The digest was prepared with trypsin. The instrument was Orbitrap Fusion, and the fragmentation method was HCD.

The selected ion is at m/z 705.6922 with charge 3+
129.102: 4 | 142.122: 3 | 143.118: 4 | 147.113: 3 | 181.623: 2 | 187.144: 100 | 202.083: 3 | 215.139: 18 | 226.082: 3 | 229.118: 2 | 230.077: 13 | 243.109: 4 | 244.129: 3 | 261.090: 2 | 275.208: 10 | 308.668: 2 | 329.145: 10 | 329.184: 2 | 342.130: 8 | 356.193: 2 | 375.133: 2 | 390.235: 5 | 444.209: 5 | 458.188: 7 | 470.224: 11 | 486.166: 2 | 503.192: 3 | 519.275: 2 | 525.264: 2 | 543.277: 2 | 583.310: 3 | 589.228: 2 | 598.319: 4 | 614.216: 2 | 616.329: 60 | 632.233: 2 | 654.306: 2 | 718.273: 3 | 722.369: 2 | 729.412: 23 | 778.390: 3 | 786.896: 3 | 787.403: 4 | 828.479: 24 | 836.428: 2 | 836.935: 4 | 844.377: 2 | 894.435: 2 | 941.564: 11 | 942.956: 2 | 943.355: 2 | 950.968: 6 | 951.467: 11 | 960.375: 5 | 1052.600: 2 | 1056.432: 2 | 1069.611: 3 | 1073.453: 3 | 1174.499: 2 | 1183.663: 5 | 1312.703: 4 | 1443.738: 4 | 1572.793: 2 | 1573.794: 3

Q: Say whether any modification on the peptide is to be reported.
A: No, nothing to report.

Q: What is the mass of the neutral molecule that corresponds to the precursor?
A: Neutral mass: 2114.055 Da; formula: (m/z − 1.00728) × 3.

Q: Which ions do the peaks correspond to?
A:
147.113	y1 +K
275.208	y2 +K
390.235	y3 +D
519.275	y4 +E
616.329	y5 +P
308.668	y5++
729.412	y6 +L
828.479	y7 +V
941.564	y8 +I
1069.611	y9 +Q
1183.663	y10 +N
1312.703	y11 +E
1443.738	y12 +M
722.369	y12++
1572.793	y13 +E
786.896	y13++
836.428	y14++ +V
950.968	y16++ +ND
215.139	b2 +TI
329.184	b3 +N
444.209	b4 +D
543.277	b5 +V
1174.499	b10
129.102	y1-H2O
598.319	y5-H2O
1052.600	y9-NH3
778.390	y13-NH3++
525.264	b5-H2O
654.306	b6-H2O
187.144	a2
202.083	int(ND-CO)
229.118	int(VE)
230.077	int(ND)
243.109	int(NQ)
244.129	int(DK)
261.090	int(EM)
329.145	int(NDV)
342.130	int(PED)
356.193	int(NQI)
375.133	int(MEN)
458.188	int(NDVE)
470.224	int(PEDK)
503.192	int(MENQ)
787.403	y13++ M+1
951.467	y16++ M+1
1573.794	y13 M+1

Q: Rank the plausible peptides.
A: TINDVEMENQIVLPEDKK
Conf.: 99%
Runners-up: -

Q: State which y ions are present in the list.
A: y1, y2, y3, y4, y5, y6, y7, y8, y9, y10, y11, y12, y13, y14 and y16.

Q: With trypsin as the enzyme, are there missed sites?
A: 1 left uncut: after K17.

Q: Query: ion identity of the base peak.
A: The ion a2 gives the peak at m/z 187.144; it corresponds to the first 2 residues (TI), charge 1+, minus CO.

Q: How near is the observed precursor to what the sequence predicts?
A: The deviation from the calculated m/z of 705.6928 is -0.8 ppm.